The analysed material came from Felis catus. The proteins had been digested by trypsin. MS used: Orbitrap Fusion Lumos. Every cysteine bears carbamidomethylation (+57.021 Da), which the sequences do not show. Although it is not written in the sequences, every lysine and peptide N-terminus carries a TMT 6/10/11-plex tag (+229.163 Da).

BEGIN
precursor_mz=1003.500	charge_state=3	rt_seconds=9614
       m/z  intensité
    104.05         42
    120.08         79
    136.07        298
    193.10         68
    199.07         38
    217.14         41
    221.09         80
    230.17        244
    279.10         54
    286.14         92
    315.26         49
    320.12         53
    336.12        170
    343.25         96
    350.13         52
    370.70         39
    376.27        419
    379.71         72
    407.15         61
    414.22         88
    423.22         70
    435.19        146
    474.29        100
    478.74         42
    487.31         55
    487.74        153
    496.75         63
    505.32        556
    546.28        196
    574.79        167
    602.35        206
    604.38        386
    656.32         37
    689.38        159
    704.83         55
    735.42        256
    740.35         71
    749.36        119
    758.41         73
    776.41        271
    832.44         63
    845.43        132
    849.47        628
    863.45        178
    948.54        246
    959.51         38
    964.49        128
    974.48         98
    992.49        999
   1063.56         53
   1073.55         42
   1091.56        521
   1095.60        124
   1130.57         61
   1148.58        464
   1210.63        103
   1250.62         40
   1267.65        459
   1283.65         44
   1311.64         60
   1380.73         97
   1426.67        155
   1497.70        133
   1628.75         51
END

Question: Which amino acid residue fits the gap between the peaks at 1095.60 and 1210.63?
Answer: The separation is 115.03, consistent with aspartate (D) at residue mass 115.03.

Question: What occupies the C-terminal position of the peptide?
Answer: Lysine (K).

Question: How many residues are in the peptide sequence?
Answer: It has 23 residues.

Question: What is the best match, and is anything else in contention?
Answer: IMQSSSEVGYDAMLGDFVNMVEK
Certainty: 99%

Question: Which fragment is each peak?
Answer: imm M at 104.05, imm F at 120.08, imm Y at 136.07, internal-GY-CO at 193.10, internal-GY at 221.09, cleaved tag at 230.17, internal-YD at 279.10, internal-EVG at 286.14, a1 at 315.26, internal-GDF at 320.12, internal-GYD at 336.12, b1 at 343.25, internal-YDA at 350.13, y1 at 376.27, internal-GYDA at 407.15, internal-VGYD at 435.19, b2 at 474.29, y2-H2O at 487.31, y2 at 505.32, b3 at 602.35, y3 at 604.38, b4 at 689.38, y4 at 735.42, b5-H2O at 758.41, b5 at 776.41, y5-NH3 at 832.44, b6-H2O at 845.43, y5 at 849.47, b6 at 863.45, y6 at 948.54, a7 at 964.49, b7-H2O at 974.48, b7 at 992.49, a8 at 1063.56, b8-H2O at 1073.55, b8 at 1091.56, y7 at 1095.60, b9-H2O at 1130.57, b9 at 1148.58, y8 at 1210.63, y9-NH3 at 1250.62, y9 at 1267.65, a10 at 1283.65, b10 at 1311.64, y10 at 1380.73, b11 at 1426.67, b12 at 1497.70, b13 at 1628.75